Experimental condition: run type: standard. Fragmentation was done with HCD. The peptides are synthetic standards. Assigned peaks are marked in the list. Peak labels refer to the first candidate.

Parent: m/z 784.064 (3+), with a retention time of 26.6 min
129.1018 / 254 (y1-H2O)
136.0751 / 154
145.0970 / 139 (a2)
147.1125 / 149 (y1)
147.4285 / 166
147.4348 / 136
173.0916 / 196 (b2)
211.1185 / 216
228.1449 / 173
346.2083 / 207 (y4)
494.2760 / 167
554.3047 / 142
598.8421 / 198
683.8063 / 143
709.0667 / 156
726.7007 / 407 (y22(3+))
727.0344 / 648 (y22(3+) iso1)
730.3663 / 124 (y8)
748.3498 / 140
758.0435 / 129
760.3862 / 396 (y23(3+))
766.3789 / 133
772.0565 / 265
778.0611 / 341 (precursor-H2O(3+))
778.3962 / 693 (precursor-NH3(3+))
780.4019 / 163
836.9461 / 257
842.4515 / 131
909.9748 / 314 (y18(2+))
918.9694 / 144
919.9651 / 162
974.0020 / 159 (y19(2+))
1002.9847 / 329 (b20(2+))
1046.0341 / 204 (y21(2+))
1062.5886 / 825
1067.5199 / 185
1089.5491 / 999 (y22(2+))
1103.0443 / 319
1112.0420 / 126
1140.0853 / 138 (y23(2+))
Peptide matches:
* ATSGSQFLSEARTGARPASEAGAK	90%
Chemical formula: C97H160N32O36
Calculated mass: 2349.1673 Da